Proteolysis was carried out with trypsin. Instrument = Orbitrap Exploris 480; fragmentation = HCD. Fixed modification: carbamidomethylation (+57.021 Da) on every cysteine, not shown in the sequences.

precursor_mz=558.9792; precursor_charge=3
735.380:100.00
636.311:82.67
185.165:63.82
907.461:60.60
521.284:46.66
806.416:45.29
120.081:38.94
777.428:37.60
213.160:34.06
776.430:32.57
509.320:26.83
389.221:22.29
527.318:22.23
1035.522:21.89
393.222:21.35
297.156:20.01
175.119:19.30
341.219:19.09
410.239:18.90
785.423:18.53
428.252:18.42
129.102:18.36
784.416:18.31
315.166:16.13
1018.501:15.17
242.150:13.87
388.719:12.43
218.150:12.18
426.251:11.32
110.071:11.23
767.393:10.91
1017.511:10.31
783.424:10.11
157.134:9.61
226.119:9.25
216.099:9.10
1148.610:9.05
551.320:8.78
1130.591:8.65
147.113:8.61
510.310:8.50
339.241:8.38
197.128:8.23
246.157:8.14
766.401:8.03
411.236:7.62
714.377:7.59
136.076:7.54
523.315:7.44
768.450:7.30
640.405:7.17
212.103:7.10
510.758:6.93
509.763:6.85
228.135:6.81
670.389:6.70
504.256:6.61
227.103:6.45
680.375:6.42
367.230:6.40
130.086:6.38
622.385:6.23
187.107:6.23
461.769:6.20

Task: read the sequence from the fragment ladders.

At charge 3+, a precursor m/z of 558.9792 gives a neutral mass of 1673.916 Da.

Reading from the C-terminal end, the y series starts at water plus a proton (19.018):
y1 175.119: +156.101 = R
y2 246.157: +71.038 = A
y3 393.222: +147.065 = F
y4 521.284: +128.062 = Q
y5 636.311: +115.027 = D
y6 735.380: +99.069 = V
y7 806.416: +71.036 = A
y8 907.461: +101.045 = T
y9 1035.522: +128.061 = Q
y10 1148.610: +113.088 = L/I
Gap from the last y ion to MH+: 526.31 = a gap, not read here

The b series goes from the N-terminus, and its starting value is a proton (1.007):
b2 213.160: +212.153 = maybe L/I + V; order not shown
b3 341.219: +128.059 = Q
b4 428.252: +87.033 = S
b5 527.318: +99.066 = V
b6 640.405: +113.087 = L/I

The steps fix [212.153 Da]QSVLQTAVDQFAR, where a mass stands for residues that they leave open. L stands for leucine or isoleucine, which have the same mass.

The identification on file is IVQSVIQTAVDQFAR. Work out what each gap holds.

IV accounts for the 212.153 gap (calc. 212.152).
Whole peptide: calculated 1673.910 Da, measured 1673.916.

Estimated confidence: 99%
Identified fragments:
  175.12 y1
  246.16 y2
  393.22 y3
  521.28 y4
  636.31 y5
  735.38 y6
  806.42 y7
  907.46 y8
  1035.52 y9
  1148.61 y10
  213.16 b2
  341.22 b3
  428.25 b4
  527.32 b5
  640.41 b6
  504.26 y4-NH3
  1017.51 y9-H2O
  1018.50 y9-NH3
  1130.59 y10-H2O
  410.24 b4-H2O
  185.17 a2
  187.11 internal SV
  216.10 internal QS
  228.14 internal VQ
  242.15 internal IQ
  297.16 internal VQS-H2O
  315.17 internal VQS
  120.08 F immonium